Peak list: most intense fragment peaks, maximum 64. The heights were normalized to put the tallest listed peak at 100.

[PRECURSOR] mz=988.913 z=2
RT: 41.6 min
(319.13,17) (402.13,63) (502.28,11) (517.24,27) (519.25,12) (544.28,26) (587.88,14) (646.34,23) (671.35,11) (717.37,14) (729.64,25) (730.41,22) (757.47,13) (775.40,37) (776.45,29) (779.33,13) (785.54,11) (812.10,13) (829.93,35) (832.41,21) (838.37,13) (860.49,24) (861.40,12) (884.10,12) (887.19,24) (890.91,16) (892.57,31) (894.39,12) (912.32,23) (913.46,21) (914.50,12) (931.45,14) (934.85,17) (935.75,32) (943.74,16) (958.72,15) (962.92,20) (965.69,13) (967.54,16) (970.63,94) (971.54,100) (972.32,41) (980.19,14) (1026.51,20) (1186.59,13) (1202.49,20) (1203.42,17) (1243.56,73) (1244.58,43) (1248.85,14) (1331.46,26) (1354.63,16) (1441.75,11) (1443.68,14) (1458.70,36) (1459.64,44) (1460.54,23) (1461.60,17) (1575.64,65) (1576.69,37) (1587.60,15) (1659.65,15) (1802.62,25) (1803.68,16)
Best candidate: (cam)-FNAESQGC(cam)NHEEDAGVR
Probability: 80%
Matched peaks: 319.13 -> b2, 402.13 -> y4, 502.28 -> b4-NH3, 517.24 -> y5, 519.25 -> b4, 646.34 -> y6, 717.37 -> b6-NH3, 775.40 -> y7, 829.93 -> y15²⁺, 887.19 -> y16²⁺, 894.39 -> y8-H2O, 912.32 -> y8, 980.19 -> precursor-H2O²⁺, 1026.51 -> y9, 1186.59 -> y10, 1202.49 -> b10, 1203.42 -> b10 13C, 1243.56 -> y11, 1244.58 -> y11 13C, 1331.46 -> b11, 1354.63 -> y12-NH3, 1458.70 -> y13, 1575.64 -> b13, 1576.69 -> b13 13C, 1587.60 -> y14, 1802.62 -> b16, 1803.68 -> b16 13C

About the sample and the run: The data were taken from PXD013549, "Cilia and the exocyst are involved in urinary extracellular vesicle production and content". Sampled organism(s): Canis lupus familiaris. The proteins underwent trypsin digestion. What were the spectra measured on? LTQ Orbitrap Elite. The fragment scans are low resolution (about ±0.5 m/z).